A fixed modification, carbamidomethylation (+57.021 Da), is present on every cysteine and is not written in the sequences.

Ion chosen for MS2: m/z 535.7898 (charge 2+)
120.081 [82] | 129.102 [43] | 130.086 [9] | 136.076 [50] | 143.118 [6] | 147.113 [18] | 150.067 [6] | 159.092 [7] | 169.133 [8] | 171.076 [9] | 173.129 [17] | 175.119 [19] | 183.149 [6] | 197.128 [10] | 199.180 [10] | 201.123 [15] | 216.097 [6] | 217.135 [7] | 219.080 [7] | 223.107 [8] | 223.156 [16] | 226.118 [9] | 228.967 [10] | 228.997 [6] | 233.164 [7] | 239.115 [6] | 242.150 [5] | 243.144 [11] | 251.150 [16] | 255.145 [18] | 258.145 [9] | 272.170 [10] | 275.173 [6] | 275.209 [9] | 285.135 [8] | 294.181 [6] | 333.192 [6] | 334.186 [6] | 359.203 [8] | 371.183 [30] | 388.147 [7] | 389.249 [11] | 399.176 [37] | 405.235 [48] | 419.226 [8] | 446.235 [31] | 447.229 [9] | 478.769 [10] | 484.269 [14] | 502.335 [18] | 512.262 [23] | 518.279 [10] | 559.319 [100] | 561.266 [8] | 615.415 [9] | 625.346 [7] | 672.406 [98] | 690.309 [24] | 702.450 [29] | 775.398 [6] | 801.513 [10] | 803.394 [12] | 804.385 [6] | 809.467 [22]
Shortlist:
- GGFHLLSSPR	99%
Molecular formula: C48H75N15O13 | Error: -1.7 ppm | Backbone bonds with an ion: 8 of 9 | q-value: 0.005 | Specificity: one end was not made by the enzyme | Order not fixed by the main ion series: none
Fragment ions:
120.081 [82] = imm(F) | 129.102 [43] = n/a | 130.086 [9] = n/a | 136.076 [50] = n/a | 143.118 [6] = n/a | 147.113 [18] = n/a | 150.067 [6] = n/a | 159.092 [7] = n/a | 169.133 [8] = n/a | 171.076 [9] = n/a | 173.129 [17] = internal-LS-28 | 175.119 [19] = y1 | 183.149 [6] = n/a | 197.128 [10] = n/a | 199.180 [10] = n/a | 201.123 [15] = internal-LS | 216.097 [6] = n/a | 217.135 [7] = n/a | 219.080 [7] = n/a | 223.107 [8] = n/a | 223.156 [16] = internal-HL-28 | 226.118 [9] = n/a | 228.967 [10] = n/a | 228.997 [6] = n/a | 233.164 [7] = n/a | 239.115 [6] = n/a | 242.150 [5] = n/a | 243.144 [11] = n/a | 251.150 [16] = internal-HL | 255.145 [18] = y2-17 | 258.145 [9] = n/a | 272.170 [10] = y2 | 275.173 [6] = n/a | 275.209 [9] = n/a | 285.135 [8] = internal-FH | 294.181 [6] = n/a | 333.192 [6] = n/a | 334.186 [6] = n/a | 359.203 [8] = y3 | 371.183 [30] = a4 | 388.147 [7] = n/a | 389.249 [11] = n/a | 399.176 [37] = b4 | 405.235 [48] = y7^2+ | 419.226 [8] = n/a | 446.235 [31] = y4 | 447.229 [9] = n/a | 478.769 [10] = y8^2+ | 484.269 [14] = a5 | 502.335 [18] = n/a | 512.262 [23] = b5 | 518.279 [10] = n/a | 559.319 [100] = y5 | 561.266 [8] = n/a | 615.415 [9] = n/a | 625.346 [7] = b6 | 672.406 [98] = y6 | 690.309 [24] = n/a | 702.450 [29] = n/a | 775.398 [6] = n/a | 801.513 [10] = n/a | 803.394 [12] = n/a | 804.385 [6] = n/a | 809.467 [22] = y7

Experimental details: The sample: organism: Metallosphaera javensis and Candidatus Micrarchaeota ARM-1; material: whole cells; treatment: co-culture with symbiont ARM-1. The proteins had been digested by trypsin. Mass spectrometer: Orbitrap Exploris 480. Fragmentation method: HCD.